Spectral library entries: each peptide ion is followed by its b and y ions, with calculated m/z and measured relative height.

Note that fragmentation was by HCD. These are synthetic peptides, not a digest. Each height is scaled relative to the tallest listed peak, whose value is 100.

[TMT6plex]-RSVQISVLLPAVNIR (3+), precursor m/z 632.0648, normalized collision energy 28
(175.119 7) y1
(335.206 26) y6++
(350.719 7) b4++
(407.261 4) b5++
(450.777 22) b6++
(500.311 44) b7++
(501.314 7) y4
(556.853 74) b8++
(572.352 7) y5
(613.395 44) b9++
(669.404 100) y6
(697.440 4) b11++
(782.488 19) y7
(895.572 15) y8
(900.546 4) b6
(994.641 4) y9
(999.615 11) b7
(1081.673 4) y10
(1112.699 11) b8
(1225.783 7) b9

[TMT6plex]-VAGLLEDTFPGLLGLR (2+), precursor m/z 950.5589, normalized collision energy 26
(175.119 18) y1
(329.239 65) b1
(345.224 10) y3
(400.276 35) b2
(457.297 13) b3
(458.309 7) y4
(570.381 40) b4
(571.393 9) y5
(683.465 31) b5
(725.467 33) y7
(812.508 31) b6
(872.535 14) y8
(927.535 100) b7
(973.583 95) y9
(1028.583 10) b8
(1088.610 24) y10
(1175.651 25) b9
(1217.652 21) y11
(1330.737 26) y12
(1442.809 3) b12
(1443.821 8) y13
(1500.842 21) y14
(1571.879 28) y15
(1725.999 3) b15

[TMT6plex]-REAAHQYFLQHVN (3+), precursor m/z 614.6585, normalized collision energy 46
(133.061 9) y1
(232.129 3) y2
(258.161 1) b2++
(293.679 2) b3++
(329.198 2) b4++
(369.188 3) y3
(379.203 2) y6++
(386.271 3) b1
(397.727 40) b5++
(461.756 100) b6++
(515.314 2) b2
(543.288 58) b7++
(586.351 3) b3
(616.822 30) b8++
(657.388 7) b4
(673.364 6) b9++
(737.394 2) b10++
(794.447 14) b5
(922.506 2) b6

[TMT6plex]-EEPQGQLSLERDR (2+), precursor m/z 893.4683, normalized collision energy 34
(175.119 50) y1
(290.146 8) y2
(359.213 17) b1
(446.247 5) y3
(488.255 45) b2
(585.308 1) b3
(649.844 34) y11++
(688.374 1) y5
(713.367 5) b4
(714.365 20) y12++
(748.899 3) b11++
(775.406 2) y6
(806.412 100) b12++
(898.447 6) b6
(1011.531 4) b7
(1073.570 2) y9
(1098.563 2) b8
(1201.628 1) y10
(1211.647 2) b9
(1298.681 7) y11
(1340.690 4) b10
(1611.818 11) b12

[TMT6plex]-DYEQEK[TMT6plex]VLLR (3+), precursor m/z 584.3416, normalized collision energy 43
(175.119 100) y1
(288.203 10) y2
(345.197 42) b1
(401.287 8) y3
(429.310 6) y5++
(493.832 1) y6++
(500.355 6) y4
(508.260 19) b2
(557.861 5) y7++
(622.382 2) y8++
(626.335 27) b6++
(637.303 18) b3
(675.869 11) b7++
(703.914 8) y9++
(732.411 4) b8++
(765.362 7) b4
(788.953 6) b9++
(857.613 1) y5
(894.404 7) b5

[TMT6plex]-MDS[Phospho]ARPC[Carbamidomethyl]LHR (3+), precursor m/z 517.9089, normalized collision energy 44
(175.119 100) y1
(312.178 10) y2
(341.676 12) y5++
(361.211 13) b1
(425.262 11) y3
(455.245 8) y7++
(476.238 28) b2
(585.293 16) y4
(682.345 51) y5

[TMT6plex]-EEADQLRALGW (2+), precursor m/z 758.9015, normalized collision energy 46
(205.097 14) y1
(262.119 15) y2
(359.213 30) b1
(488.255 39) b2
(536.285 5) b7++
(559.292 29) b3
(602.341 11) y5
(674.319 100) b4
(715.425 3) y6
(802.378 45) b5
(843.484 24) y7
(915.462 10) b6
(958.510 3) y8
(1029.548 4) y9
(1158.590 4) y10

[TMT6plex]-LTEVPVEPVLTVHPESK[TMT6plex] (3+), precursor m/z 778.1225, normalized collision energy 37
(343.254 7) b1
(345.205 7) y4++
(376.276 8) y1
(413.735 10) y5++
(444.302 4) b2
(463.308 19) y2
(513.793 1) y7++
(570.335 2) y8++
(573.345 30) b3
(592.350 13) y3
(668.395 3) y10++
(672.413 65) b4
(689.403 100) y4
(769.466 4) b5
(822.482 1) b13++
(826.462 15) y5
(830.977 1) y13++
(868.534 14) b6
(925.530 4) y6
(997.577 44) b7
(1026.578 5) y7
(1094.630 1) b8
(1139.662 2) y8
(1193.698 4) b9
(1306.782 1) b10
(1335.783 2) y10
(1407.830 1) b11

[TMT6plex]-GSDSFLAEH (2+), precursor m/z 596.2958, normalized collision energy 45
(156.077 100) y1
(285.119 5) y2
(287.192 5) b1
(356.156 3) y3
(374.224 4) b2
(489.251 55) b3
(576.283 52) b4
(723.351 50) b5
(836.435 12) b6
(907.472 3) b7

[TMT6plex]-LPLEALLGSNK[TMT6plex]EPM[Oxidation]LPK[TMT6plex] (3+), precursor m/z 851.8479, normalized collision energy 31
(343.254 19) b1
(473.328 7) y2
(586.413 1) y3
(658.904 1) y7++
(682.434 2) b4
(753.471 1) b5
(787.952 4) y10++
(798.000 4) b11++
(830.501 100) y5
(844.495 2) y11++
(862.522 14) b12++
(866.555 1) b6
(936.555 3) y13++
(959.543 1) y6
(979.639 1) b7
(984.566 2) b14++
(1041.108 3) b15++
(1106.145 23) y16++

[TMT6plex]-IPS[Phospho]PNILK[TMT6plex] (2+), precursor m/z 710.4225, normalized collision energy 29
(343.254 100) b1
(376.276 14) y1
(407.273 2) y5++
(489.360 11) y2
(539.299 9) y7++
(602.444 4) y3
(607.305 4) b3
(716.487 2) y4
(813.540 44) y5
(931.485 1) b6
(1044.569 1) b7
(1077.591 17) y7

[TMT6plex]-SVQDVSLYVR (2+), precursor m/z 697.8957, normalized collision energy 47
(175.119 99) y1
(274.187 14) y2
(317.202 63) b1
(416.271 36) b2
(437.251 9) y3
(544.329 25) b3
(550.335 6) y4
(637.367 7) y5
(659.356 100) b4
(736.435 31) y6
(758.425 19) b5
(845.457 27) b6
(851.462 4) y7
(958.541 3) b7
(979.521 3) y8
(1078.589 1) y9